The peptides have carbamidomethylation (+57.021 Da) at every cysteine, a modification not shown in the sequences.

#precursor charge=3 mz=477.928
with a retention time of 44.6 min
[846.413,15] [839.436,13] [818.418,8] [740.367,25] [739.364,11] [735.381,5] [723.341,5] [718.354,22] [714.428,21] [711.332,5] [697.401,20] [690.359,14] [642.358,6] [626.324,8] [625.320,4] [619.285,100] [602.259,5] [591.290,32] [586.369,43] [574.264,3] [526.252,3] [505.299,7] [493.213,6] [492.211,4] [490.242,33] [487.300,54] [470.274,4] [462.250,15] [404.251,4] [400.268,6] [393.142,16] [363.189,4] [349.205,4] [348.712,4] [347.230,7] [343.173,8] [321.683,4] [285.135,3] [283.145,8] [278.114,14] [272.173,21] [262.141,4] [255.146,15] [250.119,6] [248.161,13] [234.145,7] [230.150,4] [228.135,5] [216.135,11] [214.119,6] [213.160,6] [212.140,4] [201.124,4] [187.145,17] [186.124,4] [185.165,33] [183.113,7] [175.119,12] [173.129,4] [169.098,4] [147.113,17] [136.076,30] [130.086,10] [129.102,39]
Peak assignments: y1 +R 175.119, y2 +P 272.173, y3 +K 400.268, y4 +S 487.300, y5 +V 586.369, y6 +Q 714.428, b3 +REG 343.173, b4 +F 490.242, b5 +E 619.285, b6 +V 718.354, b7 +Q 846.413, y2-NH3 255.146, y4-NH3 470.274, y6-NH3 697.401, y6-H2O²⁺ 348.712, y6-NH3²⁺ 349.205, b5-NH3 602.259, a4 462.250, a5 591.290, a6 690.359, a7 818.418, internal SK 216.135, internal VQ 228.135
Putative peptide: REGFEVQVSKPR
Est. probability: 0.99
Could also be: nothing close
Modified residues: none
Molecular formula: C62H102N20O19
Theoretical neutral mass: 1430.7630 Da
Cleavages seen: 9 of 11
Taxon: Fusobacterium nucleatum
Observed mass: 1430.762 Da
Probably co-isolated: TLNVYTDK, 2+, precursor 477.25. Ions: y1 147.113, y2 262.141, y3 363.189, y4 526.252, y5 625.320, y6 739.364

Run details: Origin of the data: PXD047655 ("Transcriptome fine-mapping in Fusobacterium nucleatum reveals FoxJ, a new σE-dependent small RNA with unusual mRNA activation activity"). The origin of the sample is Fusobacterium nucleatum subsp. nucleatum ATCC 23726. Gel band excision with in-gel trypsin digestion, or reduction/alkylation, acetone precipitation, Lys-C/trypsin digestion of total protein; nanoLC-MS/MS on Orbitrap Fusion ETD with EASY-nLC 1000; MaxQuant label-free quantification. Conditions of this sample: strain: ATCC 23726; material: cells; genome: NZ_CP028109.1. The enzyme used for digestion was trypsin. Acquisition: HCD on Orbitrap Fusion.